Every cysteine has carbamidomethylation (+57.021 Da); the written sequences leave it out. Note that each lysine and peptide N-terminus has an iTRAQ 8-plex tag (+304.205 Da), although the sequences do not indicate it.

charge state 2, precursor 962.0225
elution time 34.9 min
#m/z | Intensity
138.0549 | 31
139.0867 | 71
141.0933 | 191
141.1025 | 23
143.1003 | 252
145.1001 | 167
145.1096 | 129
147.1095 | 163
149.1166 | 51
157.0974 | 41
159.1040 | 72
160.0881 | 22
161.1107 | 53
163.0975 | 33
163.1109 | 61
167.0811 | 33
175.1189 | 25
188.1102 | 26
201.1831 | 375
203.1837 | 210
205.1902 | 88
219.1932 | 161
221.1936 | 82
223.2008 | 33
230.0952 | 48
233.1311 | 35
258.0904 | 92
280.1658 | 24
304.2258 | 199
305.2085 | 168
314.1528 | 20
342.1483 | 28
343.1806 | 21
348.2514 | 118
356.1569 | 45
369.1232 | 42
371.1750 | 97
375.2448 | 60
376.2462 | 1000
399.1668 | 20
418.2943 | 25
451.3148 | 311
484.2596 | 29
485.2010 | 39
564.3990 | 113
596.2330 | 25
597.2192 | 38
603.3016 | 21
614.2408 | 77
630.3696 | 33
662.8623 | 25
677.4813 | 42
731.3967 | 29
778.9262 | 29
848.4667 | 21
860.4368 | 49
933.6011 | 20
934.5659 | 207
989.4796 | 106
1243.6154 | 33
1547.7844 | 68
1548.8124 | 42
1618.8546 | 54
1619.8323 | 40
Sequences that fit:
#1 APSGNEEPCLLK (confident, 99%)
PTMs: only the fixed ones | Elemental formula: C69[13C]14H139N21[15N]2O26S | Calculated mass: 1922.0393 Da | Precursor mass error: -4.6 ppm | Bond coverage: 7 of 11 | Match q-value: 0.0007 | Taxon: Homo sapiens | Order not fixed by the main ion series: P2-N5, P8-C9
Fragment assignments: 305.2085 (cleaved tag), 348.2514 (a1), 356.1569 (int(PSGN)), 371.1750 (int(PCL)), 376.2462 (b1), 451.3148 (y1), 484.2596 (int(PCLL)), 564.3990 (y2), 614.2408 (int(PSGNEE)), 677.4813 (y3), 731.3967 (b5), 860.4368 (b6), 934.5659 (y5), 989.4796 (b7), 1547.7844 (y11)

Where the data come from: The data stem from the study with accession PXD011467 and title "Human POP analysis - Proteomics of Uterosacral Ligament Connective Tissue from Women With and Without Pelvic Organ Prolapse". Organism of origin: Homo sapiens. Sample details: material: uterosacral ligament connective tissue. The digest was prepared with trypsin. What were the spectra measured on? Q Exactive.